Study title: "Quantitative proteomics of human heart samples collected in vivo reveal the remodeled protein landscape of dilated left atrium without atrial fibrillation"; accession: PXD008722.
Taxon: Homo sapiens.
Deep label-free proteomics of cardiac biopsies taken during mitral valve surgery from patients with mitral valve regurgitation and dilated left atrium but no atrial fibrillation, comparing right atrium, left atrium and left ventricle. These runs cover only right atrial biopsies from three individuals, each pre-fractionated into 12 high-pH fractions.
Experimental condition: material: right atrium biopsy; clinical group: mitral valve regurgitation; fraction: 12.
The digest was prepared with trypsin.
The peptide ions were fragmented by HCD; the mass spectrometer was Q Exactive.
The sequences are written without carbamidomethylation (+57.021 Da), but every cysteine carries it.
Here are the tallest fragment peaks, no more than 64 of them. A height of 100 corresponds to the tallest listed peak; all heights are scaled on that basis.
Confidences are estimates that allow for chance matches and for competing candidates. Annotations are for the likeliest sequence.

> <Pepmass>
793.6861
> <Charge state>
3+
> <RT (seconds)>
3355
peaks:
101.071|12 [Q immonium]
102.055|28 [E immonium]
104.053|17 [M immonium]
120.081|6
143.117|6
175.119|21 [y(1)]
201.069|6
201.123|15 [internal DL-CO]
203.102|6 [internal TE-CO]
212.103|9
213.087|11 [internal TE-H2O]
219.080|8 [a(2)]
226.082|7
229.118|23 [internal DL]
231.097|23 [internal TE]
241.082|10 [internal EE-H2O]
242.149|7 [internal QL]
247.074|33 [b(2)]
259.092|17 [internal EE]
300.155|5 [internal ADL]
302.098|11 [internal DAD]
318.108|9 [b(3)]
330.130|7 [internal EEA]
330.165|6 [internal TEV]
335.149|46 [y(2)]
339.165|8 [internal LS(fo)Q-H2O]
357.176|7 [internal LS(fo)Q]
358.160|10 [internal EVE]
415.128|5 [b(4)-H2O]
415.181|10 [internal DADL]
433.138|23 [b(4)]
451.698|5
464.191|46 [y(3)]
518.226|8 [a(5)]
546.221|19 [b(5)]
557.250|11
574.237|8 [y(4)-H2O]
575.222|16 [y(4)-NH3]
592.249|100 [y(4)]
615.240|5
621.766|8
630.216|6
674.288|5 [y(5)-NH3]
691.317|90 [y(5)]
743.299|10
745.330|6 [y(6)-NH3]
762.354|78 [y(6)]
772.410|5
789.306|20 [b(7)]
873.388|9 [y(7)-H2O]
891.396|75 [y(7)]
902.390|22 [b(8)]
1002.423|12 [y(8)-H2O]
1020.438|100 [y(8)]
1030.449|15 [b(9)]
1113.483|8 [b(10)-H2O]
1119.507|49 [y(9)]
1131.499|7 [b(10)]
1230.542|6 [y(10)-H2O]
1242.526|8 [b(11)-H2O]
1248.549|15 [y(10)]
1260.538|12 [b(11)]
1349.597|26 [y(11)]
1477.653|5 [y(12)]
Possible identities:
1. MDADLS(fo)QLQTEVEEAVQECR	75%